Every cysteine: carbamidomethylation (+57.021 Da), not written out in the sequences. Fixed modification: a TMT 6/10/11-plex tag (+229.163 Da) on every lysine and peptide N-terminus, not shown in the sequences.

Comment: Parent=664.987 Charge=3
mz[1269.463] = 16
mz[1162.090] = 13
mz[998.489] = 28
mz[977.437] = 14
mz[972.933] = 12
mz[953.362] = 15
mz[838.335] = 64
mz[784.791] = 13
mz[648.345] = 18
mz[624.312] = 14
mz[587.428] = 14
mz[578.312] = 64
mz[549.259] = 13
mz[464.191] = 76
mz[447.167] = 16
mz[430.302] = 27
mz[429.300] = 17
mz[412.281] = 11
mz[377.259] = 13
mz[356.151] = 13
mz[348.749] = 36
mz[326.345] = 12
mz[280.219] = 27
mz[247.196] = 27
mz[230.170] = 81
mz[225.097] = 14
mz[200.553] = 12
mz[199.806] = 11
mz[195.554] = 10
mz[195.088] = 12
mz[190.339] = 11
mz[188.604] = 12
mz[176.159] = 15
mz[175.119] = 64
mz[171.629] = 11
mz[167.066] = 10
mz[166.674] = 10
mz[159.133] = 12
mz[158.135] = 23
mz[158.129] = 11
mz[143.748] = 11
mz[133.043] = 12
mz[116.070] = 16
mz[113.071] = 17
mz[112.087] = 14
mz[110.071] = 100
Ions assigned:
| m/z | ion |
|---|---|
| 110.071 | immonium H |
| 112.087 | immonium R-NH3 |
| 133.043 | immonium C(cam) |
| 175.119 | y(1) |
| 195.088 | internal HG |
| 230.170 | tag ion |
| 447.167 | y(3)-NH3 |
| 464.191 | y(3) |
| 578.312 | b(7)^2+ |
| 587.428 | b(1) |
| 648.345 | b(9)-H2O^2+ |
| 838.335 | y(7) |
| 953.362 | y(8) |
| 1269.463 | y(12) |
First choice: KHGGSDN[Deamidated]ASTDCER
Reliability: 85%
Competing matches: nothing close
Calculated monoisotopic mass: 1991.9373 Da | Backbone bonds with an ion: 6 of 13 | Organism: Homo sapiens | Precursor neutral mass: 1991.939 Da | Order not fixed by the main ion series: G3-D6, A8-D11, C12-E13

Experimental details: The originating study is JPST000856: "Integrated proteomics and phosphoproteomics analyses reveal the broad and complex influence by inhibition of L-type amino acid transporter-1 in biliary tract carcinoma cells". Material from Homo sapiens was analysed. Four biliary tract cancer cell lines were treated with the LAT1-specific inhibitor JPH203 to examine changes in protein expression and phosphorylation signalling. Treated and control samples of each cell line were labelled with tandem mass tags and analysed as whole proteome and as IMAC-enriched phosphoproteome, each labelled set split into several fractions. Experimental condition: strain: KKU-100; material: biliary tract cancer cells; extract: whole proteome. Protein cleavage by trypsin. Instrument of acquisition: Q Exactive.